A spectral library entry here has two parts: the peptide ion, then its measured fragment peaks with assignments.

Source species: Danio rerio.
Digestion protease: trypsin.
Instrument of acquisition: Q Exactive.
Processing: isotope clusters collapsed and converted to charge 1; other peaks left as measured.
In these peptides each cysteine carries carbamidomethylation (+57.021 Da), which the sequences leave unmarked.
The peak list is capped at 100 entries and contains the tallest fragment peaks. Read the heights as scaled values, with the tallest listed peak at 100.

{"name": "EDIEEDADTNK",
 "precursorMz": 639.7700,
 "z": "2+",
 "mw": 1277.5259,
 "mz": [101.07, 102.06, 110.07, 116.08, 129.07, 129.10, 130.09, 131.49, 136.08, 143.08, 143.12, 147.11, 155.08, 157.10, 158.09, 159.08, 171.08, 173.09, 175.12, 177.46, 181.06, 181.10, 185.09, 185.16, 187.07, 189.09, 197.09, 199.07, 201.11, 201.12, 213.09, 213.16, 215.14, 217.08, 217.26, 226.12, 227.07, 240.13, 241.08, 242.15, 243.13, 244.13, 244.17, 245.08, 258.14, 261.16, 272.12, 284.20, 286.14, 294.14, 312.16, 340.15, 345.18, 345.22, 352.11, 356.11, 358.16, 362.20, 384.22, 448.27, 469.24, 473.23, 477.23, 484.20, 491.24, 496.17, 512.27, 514.27, 516.31, 548.27, 566.28, 576.27, 590.31, 621.32, 622.33, 630.33, 630.82, 663.29, 689.38, 733.42, 760.42, 774.33, 792.34, 796.33, 861.46, 890.42, 903.36, 921.38, 925.36, 996.39, 1034.46, 1063.55, 1067.44],
 "ab": [11, 35, 21, 7, 10, 81, 28, 6, 11, 23, 11, 60, 18, 6, 7, 12, 22, 6, 40, 6, 10, 6, 19, 72, 7, 41, 6, 28, 6, 19, 13, 37, 12, 79, 6, 6, 45, 7, 12, 7, 30, 6, 39, 93, 24, 34, 13, 21, 9, 7, 39, 29, 9, 78, 10, 11, 16, 40, 7, 10, 9, 6, 15, 8, 26, 6, 10, 7, 18, 29, 8, 20, 19, 17, 19, 22, 12, 40, 21, 18, 21, 14, 70, 44, 28, 8, 35, 100, 26, 28, 18, 7, 75],
 "annotation": ["", "a1", "", "", "", "y1-H2O", "y1-NH3", "", "", "", "", "y1", "", "", "", "", "", "", "", "", "", "", "", "", "", "", "", "", "", "", "", "", "", "a2", "", "", "b2-H2O", "", "", "", "", "y2-NH3", "", "b2", "", "y2", "", "", "", "", "", "b3-H2O", "y3-NH3", "", "", "", "b3", "y3", "", "", "", "", "y4", "", "", "", "", "", "", "y5", "", "", "", "", "", "", "", "y6", "", "", "", "y7-H2O", "y7", "", "", "", "y8-H2O", "y8", "", "", "y9", "", ""]}
Confidence: 99%

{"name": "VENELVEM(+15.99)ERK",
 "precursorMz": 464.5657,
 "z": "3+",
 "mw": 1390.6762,
 "mz": [101.07, 102.06, 102.13, 110.07, 116.82, 120.08, 128.07, 129.07, 129.10, 130.09, 136.08, 141.75, 147.11, 157.06, 158.09, 159.11, 175.12, 177.10, 181.06, 183.11, 185.16, 186.12, 187.11, 193.64, 197.13, 201.12, 204.13, 205.10, 206.40, 207.11, 209.10, 213.03, 215.14, 216.10, 218.31, 226.08, 229.12, 243.13, 244.09, 250.12, 258.14, 260.20, 266.12, 294.18, 303.22, 318.18, 338.10, 351.20, 355.12, 357.18, 360.03, 361.03, 365.19, 372.71, 373.14, 404.21, 431.09, 432.26, 460.75, 550.29, 572.28, 572.77, 579.29, 605.80, 606.80, 615.31, 638.80, 644.33, 654.30, 687.73, 708.33, 741.34, 743.41, 744.40, 807.40, 856.49, 920.48, 933.71, 1032.49, 1080.91, 1121.00, 1160.55, 1163.56, 1292.61],
 "ab": [6, 29, 3, 10, 3, 23, 3, 5, 48, 19, 9, 3, 44, 3, 3, 67, 4, 4, 5, 9, 6, 4, 18, 4, 4, 100, 9, 5, 3, 5, 4, 7, 4, 14, 3, 14, 24, 7, 33, 41, 6, 16, 5, 5, 8, 4, 7, 13, 8, 15, 8, 16, 7, 4, 11, 10, 12, 7, 11, 8, 4, 8, 7, 4, 4, 12, 6, 26, 4, 4, 36, 35, 18, 6, 24, 13, 12, 4, 19, 3, 4, 19, 20, 18],
 "annotation": ["", "immonium E", "", "", "", "", "", "", "y1-H2O", "y1-NH3", "", "", "y1", "", "", "", "", "", "", "", "", "", "", "", "", "a2", "", "", "", "", "", "", "", "", "", "", "b2", "", "", "", "", "", "", "", "y2", "", "", "", "internal-ENE-H2O", "internal-NEL", "", "", "", "", "internal-ENE", "y6++", "", "y3", "y7++", "", "", "", "y4", "", "", "", "", "y5-CH4SO", "", "", "y5", "", "", "", "y6", "y7-CH4SO", "y7", "", "y8-NH3", "", "", "", "y9", "y10"]}
Confidence: 99%

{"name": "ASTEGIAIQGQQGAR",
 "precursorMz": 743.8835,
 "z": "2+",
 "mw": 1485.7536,
 "mz": [100.08, 101.07, 102.06, 110.07, 115.09, 120.08, 129.07, 129.10, 130.09, 133.06, 136.08, 141.10, 143.08, 147.11, 171.08, 173.13, 175.12, 185.13, 186.09, 187.07, 189.09, 190.05, 198.12, 201.12, 204.13, 213.09, 215.14, 224.10, 226.08, 226.12, 227.10, 229.12, 231.10, 240.10, 241.08, 242.11, 242.15, 244.09, 244.13, 244.17, 258.11, 270.11, 288.12, 297.12, 303.18, 314.14, 353.14, 354.12, 355.16, 360.24, 371.15, 372.23, 375.15, 410.17, 424.22, 428.18, 434.17, 439.22, 446.19, 454.85, 483.21, 488.29, 498.21, 521.77, 523.25, 525.75, 531.28, 541.27, 543.28, 549.77, 559.27, 575.29, 594.29, 612.29, 616.32, 617.33, 630.30, 638.30, 655.82, 664.34, 691.33, 719.85, 726.36, 728.33, 730.42, 734.36, 842.46, 857.46, 928.50, 987.51, 1041.57, 1070.58, 1098.60, 1099.59, 1177.59, 1195.61, 1212.63, 1214.62, 1266.64, 1486.71],
 "ab": [3, 7, 6, 9, 8, 4, 6, 21, 6, 6, 6, 2, 4, 17, 4, 2, 8, 2, 6, 4, 4, 6, 6, 4, 5, 3, 4, 6, 3, 27, 3, 3, 5, 4, 4, 10, 4, 3, 2, 6, 6, 5, 5, 2, 4, 2, 6, 2, 7, 6, 4, 21, 2, 7, 3, 5, 3, 2, 3, 2, 3, 11, 5, 4, 5, 4, 6, 6, 2, 2, 5, 3, 2, 3, 28, 19, 2, 3, 4, 5, 2, 3, 7, 2, 4, 5, 10, 52, 77, 21, 5, 3, 15, 9, 11, 15, 100, 11, 34, 57],
 "annotation": ["", "immonium Q", "immonium E", "", "", "", "", "", "", "", "", "", "", "", "", "", "y1", "", "", "", "", "", "", "", "", "", "", "", "", "", "", "", "", "", "", "b3-H2O", "internal-GIA", "", "", "", "", "internal-TEG-H2O", "internal-TEG", "", "y3", "", "", "", "", "", "b4-H2O", "", "internal-STEG", "", "", "b5-H2O", "", "", "b5", "", "", "", "", "", "", "", "", "b6-H2O", "", "", "b6", "", "", "b7-H2O", "y6", "", "b7", "", "", "", "", "", "", "", "", "", "", "y8", "y9", "", "y10", "", "y11", "", "", "", "", "", "", ""]}
Confidence: 99%

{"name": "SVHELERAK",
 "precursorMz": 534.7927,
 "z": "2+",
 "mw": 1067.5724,
 "mz": [101.07, 102.06, 102.13, 110.07, 115.09, 120.08, 127.09, 128.07, 129.07, 129.10, 130.09, 133.08, 136.08, 138.07, 143.08, 143.12, 145.10, 147.11, 149.05, 149.07, 152.06, 159.11, 165.07, 166.06, 167.06, 168.05, 169.05, 171.08, 173.09, 173.13, 175.12, 181.06, 183.08, 183.11, 185.16, 186.12, 187.11, 199.07, 201.09, 201.12, 204.13, 205.06, 212.10, 213.09, 217.08, 222.09, 223.16, 225.04, 227.04, 234.14, 237.13, 239.09, 240.13, 241.09, 242.15, 243.10, 249.10, 251.15, 258.15, 267.11, 295.10, 299.06, 301.06, 306.16, 313.11, 324.17, 333.17, 335.18, 339.15, 355.07, 374.25, 407.22, 420.22, 422.21, 424.23, 426.72, 432.74, 433.23, 446.25, 453.21, 470.31, 491.28, 491.79, 503.29, 517.27, 525.72, 526.29, 528.44, 585.28, 616.38, 727.40, 734.31, 745.42, 754.38, 856.42, 882.48, 922.45, 940.48, 1031.47, 1068.59],
 "ab": [2, 4, 1, 34, 1, 2, 2, 2, 3, 14, 8, 6, 10, 2, 2, 1, 5, 14, 2, 2, 3, 15, 3, 1, 5, 1, 1, 2, 3, 2, 3, 3, 5, 1, 2, 2, 3, 3, 2, 3, 4, 2, 1, 2, 1, 2, 1, 6, 1, 1, 2, 12, 1, 3, 1, 2, 2, 2, 2, 7, 1, 5, 3, 7, 1, 12, 2, 1, 2, 1, 1, 1, 1, 2, 2, 1, 3, 3, 1, 3, 2, 1, 2, 3, 1, 3, 2, 1, 1, 17, 3, 2, 25, 14, 1, 100, 1, 6, 1, 69],
 "annotation": ["", "immonium E", "", "immonium H", "", "", "", "", "", "y1-H2O", "y1-NH3", "", "", "", "", "", "", "y1", "", "", "", "a2", "", "", "", "", "", "", "", "", "", "", "", "", "", "", "b2", "", "", "y2-NH3", "", "", "", "", "", "", "", "", "", "", "internal-VH", "", "", "", "", "", "internal-HE-H2O", "", "", "internal-HE", "", "", "", "b3-H2O", "", "b3", "", "", "", "", "y3", "", "", "", "", "", "y7-H2O++", "y7-NH3++", "", "b4", "", "y8++", "", "y4", "", "", "parent-NH3++", "", "", "y5", "y6-H2O", "", "y6", "", "", "y7", "", "", "", "parent"]}
Confidence: 99%

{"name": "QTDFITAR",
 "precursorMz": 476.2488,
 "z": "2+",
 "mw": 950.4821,
 "mz": [101.07, 102.06, 103.71, 110.07, 112.09, 120.08, 120.51, 123.12, 129.07, 129.10, 130.07, 130.09, 131.12, 136.08, 140.07, 147.11, 155.08, 157.10, 158.09, 159.09, 163.07, 166.88, 167.08, 169.06, 169.13, 175.12, 184.11, 185.09, 187.14, 189.27, 194.09, 195.08, 197.13, 201.12, 202.12, 204.09, 204.13, 207.11, 212.10, 213.09, 215.14, 216.12, 217.08, 226.12, 228.14, 230.11, 233.13, 233.16, 233.64, 235.11, 235.78, 244.12, 246.16, 249.16, 261.16, 262.13, 282.17, 299.14, 303.18, 310.10, 327.13, 328.11, 330.18, 345.87, 347.20, 367.20, 384.17, 447.19, 458.24, 460.29, 474.19, 530.27, 560.26, 563.33, 594.28, 607.35, 627.31, 674.36, 683.41, 702.33, 708.39, 722.38, 805.42, 823.43, 824.44, 886.60, 933.48],
 "ab": [9, 3, 2, 18, 3, 100, 2, 16, 4, 30, 4, 12, 3, 51, 19, 21, 5, 4, 6, 4, 2, 2, 4, 2, 2, 35, 24, 16, 5, 3, 2, 11, 5, 7, 6, 3, 5, 4, 16, 7, 7, 3, 6, 3, 3, 5, 4, 11, 3, 12, 2, 16, 12, 13, 7, 82, 7, 10, 9, 8, 7, 7, 6, 3, 88, 4, 2, 6, 13, 59, 4, 6, 3, 7, 3, 43, 6, 3, 2, 3, 11, 55, 3, 11, 4, 3, 88],
 "annotation": ["a1", "", "", "", "immonium R-NH3", "immonium F", "", "", "", "", "", "", "", "", "", "", "", "", "y1-NH3", "", "", "", "", "", "", "y1", "", "", "internal-IT-CO", "", "", "", "internal-IT-H2O", "", "a2", "", "", "", "b2-H2O", "b2-NH3", "internal-IT", "", "internal-TD", "", "", "b2", "", "internal-FI-CO", "", "", "", "", "y2", "", "internal-FI", "", "", "", "", "", "b3-H2O", "b3-NH3", "y3-NH3", "", "y3", "", "", "", "", "y4", "b4-H2O", "", "", "", "", "y5", "", "", "", "", "", "y6", "y7-H2O", "y7", "", "", ""]}
Confidence: 99%

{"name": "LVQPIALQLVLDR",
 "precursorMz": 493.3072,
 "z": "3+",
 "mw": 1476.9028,
 "mz": [101.07, 102.06, 110.07, 115.09, 116.07, 120.08, 129.07, 130.05, 130.09, 131.12, 136.08, 148.06, 157.13, 158.06, 158.09, 165.05, 169.13, 175.12, 180.06, 180.11, 183.15, 185.13, 185.16, 187.11, 196.14, 197.09, 197.13, 201.12, 207.11, 208.11, 209.09, 211.14, 213.16, 214.16, 219.17, 223.05, 224.14, 225.12, 228.13, 228.17, 229.12, 235.11, 242.15, 243.10, 273.12, 282.18, 284.18, 290.15, 294.18, 298.21, 311.70, 313.19, 314.13, 322.17, 339.20, 341.22, 365.22, 367.27, 386.20, 393.21, 395.27, 403.23, 409.28, 410.24, 412.29, 426.27, 438.27, 478.30, 485.27, 502.30, 505.31, 506.30, 508.35, 511.37, 523.32, 523.36, 551.35, 558.31, 594.40, 604.38, 605.36, 607.42, 615.38, 622.39, 633.37, 636.40, 651.38, 725.43, 726.41, 735.48, 743.44, 747.45, 783.45, 821.48, 856.52, 863.53, 910.52, 927.55, 1040.63, 1247.74],
 "ab": [55, 3, 2, 2, 2, 12, 3, 2, 1, 3, 3, 9, 6, 3, 5, 3, 2, 65, 2, 3, 28, 8, 68, 2, 3, 2, 4, 3, 5, 7, 3, 16, 31, 3, 2, 2, 3, 2, 6, 1, 2, 3, 13, 6, 14, 31, 6, 18, 8, 2, 3, 4, 3, 7, 6, 34, 4, 5, 7, 20, 15, 66, 2, 3, 2, 3, 5, 2, 3, 93, 3, 11, 3, 2, 17, 17, 5, 2, 2, 2, 2, 5, 100, 41, 1, 5, 4, 20, 30, 11, 34, 1, 6, 2, 13, 6, 2, 21, 7, 21],
 "annotation": ["immonium Q", "", "", "", "", "", "", "", "", "", "", "", "internal-IA-CO", "", "y1-NH3", "", "", "y1", "", "", "internal-PI-CO", "internal-IA", "a2", "", "", "", "", "internal-LD-CO", "", "", "", "internal-PI", "b2", "internal-LQ-CO", "", "", "", "", "internal-VQ", "", "internal-LD", "", "internal-LQ", "", "y2-NH3", "internal-PIA", "", "y2", "", "internal-IAL", "", "internal-ALQ", "", "", "internal-QPI", "b3", "", "", "y3-NH3", "", "internal-PIAL", "y3", "", "internal-QPIA", "", "internal-IALQ", "b4", "", "y4-NH3", "y4", "", "", "", "", "internal-PIALQ", "a5", "b5", "", "a6", "b6-H2O", "b6-NH3", "", "y5", "b6", "", "internal-PIALQL", "", "y6-H2O", "y6-NH3", "b7", "y6", "", "", "", "y7", "b8", "", "y8", "", "y11-H2O"]}
Confidence: 99%